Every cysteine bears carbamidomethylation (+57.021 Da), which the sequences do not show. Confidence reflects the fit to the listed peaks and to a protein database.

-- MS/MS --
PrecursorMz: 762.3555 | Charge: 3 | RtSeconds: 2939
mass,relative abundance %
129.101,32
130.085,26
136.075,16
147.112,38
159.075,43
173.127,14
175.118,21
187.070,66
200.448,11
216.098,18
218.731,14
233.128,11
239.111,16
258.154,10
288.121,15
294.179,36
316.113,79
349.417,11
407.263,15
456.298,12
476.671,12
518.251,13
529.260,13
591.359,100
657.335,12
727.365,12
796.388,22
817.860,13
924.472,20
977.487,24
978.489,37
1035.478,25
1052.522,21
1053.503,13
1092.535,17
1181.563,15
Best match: DAELNTAEM[Oxidation]LEQQM[Oxidation]NQLFK
ID confidence: firm
Mods: oxidation on M9 and oxidation on M14; Molecular formula: C95H153N25O36S2; Precursor mass error: +4.2 ppm; Explained intensity: 55%; Bonds covered: 9 of 18; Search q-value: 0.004; Protein match: Fatty acid synthase (fasn-1, P91871); Protein positions: 2307-2325; Taxon: Caenorhabditis elegans; Observed mass: 2284.045 Da; Order taken from the database: D1-A2, L4-L10, M14-Q16
Identified fragments: 129.101 [y1-H2O+], 130.085 [y1-NH3+], 147.112 [y1+], 159.075 [a2+], 187.070 [b2+], 216.098 [int(NT)], 288.121 [a3+], 294.179 [y2+], 316.113 [b3+], 407.263 [y3+], 518.251 [y8-NH3++], 796.388 [y6+], 924.472 [y7+], 1035.478 [y8-NH3+], 1052.522 [y8+], 1181.563 [y9+]

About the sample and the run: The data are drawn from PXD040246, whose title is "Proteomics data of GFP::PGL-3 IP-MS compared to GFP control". This sample is of Caenorhabditis elegans origin. The sample: material: embryos; treatment: heat stress (26 °C); extract: GFP-Trap immunoprecipitation. Proteins were subjected to digestion with trypsin. Setup: Orbitrap Exploris 480, HCD.